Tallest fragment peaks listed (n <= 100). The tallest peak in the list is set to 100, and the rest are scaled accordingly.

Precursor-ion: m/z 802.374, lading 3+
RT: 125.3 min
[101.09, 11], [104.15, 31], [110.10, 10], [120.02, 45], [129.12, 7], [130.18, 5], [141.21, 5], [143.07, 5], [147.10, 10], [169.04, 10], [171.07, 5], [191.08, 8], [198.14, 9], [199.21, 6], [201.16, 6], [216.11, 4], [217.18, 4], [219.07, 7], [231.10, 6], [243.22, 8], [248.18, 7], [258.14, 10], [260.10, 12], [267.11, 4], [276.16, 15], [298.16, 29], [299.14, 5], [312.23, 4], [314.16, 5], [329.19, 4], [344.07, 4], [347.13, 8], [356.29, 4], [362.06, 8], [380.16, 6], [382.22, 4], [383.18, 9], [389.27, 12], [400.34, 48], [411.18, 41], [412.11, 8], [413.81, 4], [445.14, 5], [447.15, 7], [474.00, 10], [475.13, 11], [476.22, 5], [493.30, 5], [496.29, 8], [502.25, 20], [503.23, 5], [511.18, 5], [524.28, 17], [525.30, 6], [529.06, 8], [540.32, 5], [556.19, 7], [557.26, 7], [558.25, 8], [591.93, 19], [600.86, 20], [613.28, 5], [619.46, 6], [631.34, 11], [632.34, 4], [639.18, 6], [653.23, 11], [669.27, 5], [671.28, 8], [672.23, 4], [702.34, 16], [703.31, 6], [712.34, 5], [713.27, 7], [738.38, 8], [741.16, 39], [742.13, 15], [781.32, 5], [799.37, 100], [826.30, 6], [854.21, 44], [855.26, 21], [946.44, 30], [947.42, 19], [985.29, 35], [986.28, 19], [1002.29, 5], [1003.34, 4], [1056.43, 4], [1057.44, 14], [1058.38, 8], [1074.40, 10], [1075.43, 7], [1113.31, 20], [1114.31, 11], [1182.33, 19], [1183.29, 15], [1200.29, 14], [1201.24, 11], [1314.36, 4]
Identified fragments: 104.15 imm(M), 110.10 imm(H), 120.02 imm(F), 147.10 y(1)+, 231.10 b(2)+, 258.14 y(2)-H2O+, 276.16 y(2)+, 344.07 b(3)-H2O+, 362.06 b(3)+, 389.27 y(3)+, 400.34 y(7)++, 475.13 b(4)+, 476.22 b(4)+ M+1, 493.30 b(8)++, 502.25 y(4)+, 503.23 y(4)+ M+1, 600.86 b(10)++, 613.28 y(5)-H2O+, 631.34 y(5)+, 632.34 y(5)+ M+1, 702.34 y(6)+, 703.31 y(6)+ M+1, 741.16 b(6)+, 742.13 b(6)+ M+1, 781.32 y(7)-H2O+, 799.37 y(7)+, 826.30 a(7)+, 854.21 b(7)+, 855.26 b(7)+ M+1, 946.44 y(8)+, 947.42 y(8)+ M+1, 985.29 b(8)+, 986.28 b(8)+ M+1, 1057.44 y(9)-NH3+, 1058.38 y(9)-NH3+ M+1, 1074.40 y(9)+, 1075.43 y(9)+ M+1, 1113.31 b(9)+, 1114.31 b(9)+ M+1, 1200.29 b(10)+, 1201.24 b(10)+ M+1, 1314.36 b(11)-NH3+
Top hit: C(+39.99)SMIEHIMQSMQFPAELIEK
Probability correct: 0.70
Could also be: n/a
Neutral mass: 2404.100 Da

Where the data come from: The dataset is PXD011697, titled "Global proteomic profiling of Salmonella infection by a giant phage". The sample analysed here came from Salmonella phage SPN3US. Experimental condition: material: cells; medium: M9CA medium with glucose. Proteolytic enzyme: trypsin. The spectra were recorded on Orbitrap Fusion Lumos. Fragments were measured at unit resolution, so match them within 0.5 m/z.